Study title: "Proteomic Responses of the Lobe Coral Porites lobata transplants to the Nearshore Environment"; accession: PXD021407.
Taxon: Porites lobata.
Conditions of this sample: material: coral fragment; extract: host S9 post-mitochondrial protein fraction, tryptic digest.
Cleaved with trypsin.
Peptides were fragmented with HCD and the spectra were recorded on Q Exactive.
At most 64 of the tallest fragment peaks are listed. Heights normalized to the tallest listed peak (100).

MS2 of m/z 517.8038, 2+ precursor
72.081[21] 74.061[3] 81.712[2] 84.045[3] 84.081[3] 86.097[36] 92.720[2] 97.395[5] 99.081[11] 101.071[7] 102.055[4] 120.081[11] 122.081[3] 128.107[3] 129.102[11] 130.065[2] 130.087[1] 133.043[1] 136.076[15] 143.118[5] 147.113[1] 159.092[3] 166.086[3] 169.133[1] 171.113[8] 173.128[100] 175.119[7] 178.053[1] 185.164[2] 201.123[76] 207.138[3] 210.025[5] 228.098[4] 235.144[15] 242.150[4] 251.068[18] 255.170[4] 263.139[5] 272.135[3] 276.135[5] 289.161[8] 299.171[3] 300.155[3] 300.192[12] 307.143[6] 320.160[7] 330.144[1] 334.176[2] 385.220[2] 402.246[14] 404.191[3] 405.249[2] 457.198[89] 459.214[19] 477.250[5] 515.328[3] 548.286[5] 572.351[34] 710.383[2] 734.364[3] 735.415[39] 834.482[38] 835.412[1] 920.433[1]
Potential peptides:
1) TVVYGIIGGR [99%]
Molecular formula: C47H79N13O13
Calculated mass: 1033.5920 Da
Explained intensity: 63%
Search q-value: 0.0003
Source protein: MD-2-related lipid-recognition domain-containing protein (PLOB_00027105, A0ABN8RT00)
Protein positions: 138-147
Precursor neutral mass: 1033.593 Da
Stretches of unproven order: T1-V2
Fragment matches:
y1 +R: 175.119
y3 +GG: 289.161
y4 +I: 402.246
y5 +I: 515.328
y6 +G: 572.351
y7 +Y: 735.415
y8 +V: 834.482
b2 +TV: 201.123
b3 +V: 300.192
y3-NH3: 272.135
y4-NH3: 385.220
a1: 74.061
a2: 173.128
int GI-CO: 143.118
int GI: 171.113
int VY-CO: 235.144
int VY: 263.139
int VYG: 320.160
int YGI: 334.176
imm(V): 72.081
imm(L/I): 86.097
imm(Y): 136.076